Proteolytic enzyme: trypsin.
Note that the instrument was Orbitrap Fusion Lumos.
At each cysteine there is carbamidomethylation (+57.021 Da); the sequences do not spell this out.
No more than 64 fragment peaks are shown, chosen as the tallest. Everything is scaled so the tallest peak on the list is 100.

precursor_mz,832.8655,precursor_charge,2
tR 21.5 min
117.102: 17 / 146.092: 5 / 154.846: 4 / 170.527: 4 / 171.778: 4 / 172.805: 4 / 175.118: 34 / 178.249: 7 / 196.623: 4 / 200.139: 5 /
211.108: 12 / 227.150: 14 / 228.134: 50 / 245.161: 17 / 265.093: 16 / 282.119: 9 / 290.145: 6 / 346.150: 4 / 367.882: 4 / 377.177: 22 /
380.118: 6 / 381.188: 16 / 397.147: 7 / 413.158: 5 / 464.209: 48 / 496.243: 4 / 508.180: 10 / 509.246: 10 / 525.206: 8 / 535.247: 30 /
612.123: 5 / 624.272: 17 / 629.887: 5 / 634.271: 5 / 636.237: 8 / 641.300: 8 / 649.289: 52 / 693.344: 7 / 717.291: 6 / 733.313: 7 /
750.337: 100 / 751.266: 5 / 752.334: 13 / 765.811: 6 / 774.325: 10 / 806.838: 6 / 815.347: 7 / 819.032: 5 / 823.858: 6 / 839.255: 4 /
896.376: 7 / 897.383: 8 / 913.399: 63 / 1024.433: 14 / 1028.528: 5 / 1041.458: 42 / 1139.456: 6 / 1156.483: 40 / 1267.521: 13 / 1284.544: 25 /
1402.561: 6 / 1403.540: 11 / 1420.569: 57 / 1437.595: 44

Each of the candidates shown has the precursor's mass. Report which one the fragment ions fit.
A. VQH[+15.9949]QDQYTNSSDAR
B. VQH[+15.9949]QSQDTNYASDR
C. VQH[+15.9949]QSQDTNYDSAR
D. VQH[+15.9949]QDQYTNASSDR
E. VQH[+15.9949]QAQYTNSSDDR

The answer is D, VQH[+15.9949]QDQYTNASSDR. A count of matched b and y ions gives 14 for A, 9 for B, 7 for C, 17 for D and 8 for E.

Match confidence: 90%
Assignments:
y7: 750.337
y8: 913.399
y12-NH3: 1420.569
y6: 649.289
b2: 228.134
y4: 464.209
y12: 1437.595
y9: 1041.458
y10: 1156.483
y1: 175.118
y5: 535.247
y11: 1284.544
y3: 377.177
b5: 624.272
b3: 381.188
y9-NH3: 1024.433
b6: 752.334
y11-NH3: 1267.521
b2-NH3: 211.108
b4: 509.246
y13-H2O++: 774.325
internal QH[+15.9949]: 282.119
b7-H2O: 897.383
internal QH[+15.9949]QD: 525.206
y7-NH3: 733.313
internal H[+15.9949]QD: 397.147
y8-NH3: 896.376
precursor-H2O++: 823.858
y10-NH3: 1139.456
y2: 290.145
a2: 200.139